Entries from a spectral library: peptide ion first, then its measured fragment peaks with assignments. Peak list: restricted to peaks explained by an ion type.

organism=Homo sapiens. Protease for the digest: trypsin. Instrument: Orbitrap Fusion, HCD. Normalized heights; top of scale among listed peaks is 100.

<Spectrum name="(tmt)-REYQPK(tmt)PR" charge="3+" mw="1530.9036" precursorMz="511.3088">
<mz>112.0866 136.0754 175.1190 230.1699 363.7449 497.3022 498.2889 505.3065 505.6332 509.3072 630.8776 631.3792 726.4836</mz>
<h>5 5 16 23 6 9 4 7 100 7 6 7 4</h>
<ann>"Imm-R-17" "Imm-Y" "y_1" "whole tag" "y_4^2+" "b_2-18" "b_2-17" "precursor-18^3+" "precursor-17^3+" "y_6^2+" "b_6^2+" "b_6^2+ isotope" "y_4"</ann>
</Spectrum>
Conf.: probable